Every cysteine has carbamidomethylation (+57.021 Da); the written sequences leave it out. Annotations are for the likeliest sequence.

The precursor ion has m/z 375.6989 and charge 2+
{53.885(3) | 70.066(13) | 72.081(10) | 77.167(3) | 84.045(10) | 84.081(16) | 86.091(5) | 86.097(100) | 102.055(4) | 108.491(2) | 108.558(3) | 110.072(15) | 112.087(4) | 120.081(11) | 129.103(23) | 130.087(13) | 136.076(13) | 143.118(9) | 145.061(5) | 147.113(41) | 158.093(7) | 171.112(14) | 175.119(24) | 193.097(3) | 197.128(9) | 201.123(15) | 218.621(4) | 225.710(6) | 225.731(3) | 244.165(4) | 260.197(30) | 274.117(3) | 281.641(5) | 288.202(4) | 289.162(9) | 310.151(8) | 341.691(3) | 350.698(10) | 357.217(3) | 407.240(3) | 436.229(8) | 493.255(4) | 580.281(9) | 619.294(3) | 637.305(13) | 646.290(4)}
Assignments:
  175.119 y1
  289.162 y3
  436.229 y4
  218.621 y4^2
  493.255 y5
  580.281 y6
  637.305 y7
  171.112 b2
  158.093 y1-17
  281.641 y6-18^2
  619.294 y7-18
  310.151 y7-18^2
  143.118 a2
  145.061 internal GS
  86.097 imm(L/I)
  112.087 imm(R-17)
  120.081 imm(F)
Sequences that fit:
1) LGSGFGGR, almost certain
PTMs: none; Molecular formula: C32H51N11O10; Theoretical neutral mass: 749.3820 Da; Intensity explained: 46%; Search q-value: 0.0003; Protein: Trk system potassium uptake protein TrkA (OGH68_28050, A0ABY6ID54); Organism: Streptomyces peucetius; Neutral mass: 749.383 Da; Stretches of unproven order: none

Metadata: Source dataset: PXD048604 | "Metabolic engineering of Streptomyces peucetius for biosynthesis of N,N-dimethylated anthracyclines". The sample under study is from Streptomyces peucetius subsp. caesius. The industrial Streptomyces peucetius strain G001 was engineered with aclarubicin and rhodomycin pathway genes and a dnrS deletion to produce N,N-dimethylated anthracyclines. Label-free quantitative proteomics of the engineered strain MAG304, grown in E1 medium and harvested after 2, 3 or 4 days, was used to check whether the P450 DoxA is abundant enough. Biomass lysed in SDS buffer, chloroform-methanol precipitation, RapiGest, DTT/iodoacetamide, trypsin digestion, StageTip C18 desalting; nanoLC (HSS T3 C18) on Q Exactive HF, positive DDA, MaxQuant LFQ. The digest was prepared with trypsin. These are HCD spectra acquired on Q Exactive HF.